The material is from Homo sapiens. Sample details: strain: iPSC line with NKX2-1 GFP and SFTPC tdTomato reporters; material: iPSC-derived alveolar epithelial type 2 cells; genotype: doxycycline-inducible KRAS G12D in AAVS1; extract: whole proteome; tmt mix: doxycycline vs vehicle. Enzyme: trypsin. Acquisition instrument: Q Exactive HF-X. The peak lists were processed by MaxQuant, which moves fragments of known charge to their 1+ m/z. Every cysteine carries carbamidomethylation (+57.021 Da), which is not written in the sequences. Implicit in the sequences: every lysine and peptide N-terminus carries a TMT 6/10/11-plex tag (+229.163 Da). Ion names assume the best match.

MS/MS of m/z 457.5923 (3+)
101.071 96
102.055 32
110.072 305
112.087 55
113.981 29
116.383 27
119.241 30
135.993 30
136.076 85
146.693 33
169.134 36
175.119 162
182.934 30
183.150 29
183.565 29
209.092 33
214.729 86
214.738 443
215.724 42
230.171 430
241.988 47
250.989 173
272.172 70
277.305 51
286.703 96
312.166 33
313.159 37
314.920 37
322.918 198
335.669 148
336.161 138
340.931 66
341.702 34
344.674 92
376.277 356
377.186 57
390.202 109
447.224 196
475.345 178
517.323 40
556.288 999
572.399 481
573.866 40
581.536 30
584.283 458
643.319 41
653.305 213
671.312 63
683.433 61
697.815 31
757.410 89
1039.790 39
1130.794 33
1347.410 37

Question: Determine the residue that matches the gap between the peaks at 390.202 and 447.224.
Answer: The match is glycine (G): gap 57.022, residue mass 57.021.

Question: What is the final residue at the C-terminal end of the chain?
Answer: It is lysine (K).

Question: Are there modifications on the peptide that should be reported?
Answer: No, there is none to report.

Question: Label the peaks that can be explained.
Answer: {"376.277": "y1", "475.345": "y2", "572.399": "y3", "286.703": "y3++", "390.202": "b1", "447.224": "b2", "584.283": "b3", "671.312": "b4", "336.161": "b4++", "683.433": "y4-NH3", "653.305": "b4-H2O", "556.288": "a3", "643.319": "a4", "101.071": "imm Q", "110.072": "imm H", "230.171": "cleaved tag"}

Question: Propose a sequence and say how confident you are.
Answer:
#1 CGHSQPVK (very strong)

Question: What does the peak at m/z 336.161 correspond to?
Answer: m/z 336.161: b4++, the first 4 residues (CGHS), charge 2+.

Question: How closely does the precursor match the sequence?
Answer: The m/z calculates to 457.5920, so the error is +0.6 ppm.

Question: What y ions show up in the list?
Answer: y1, y2 and y3.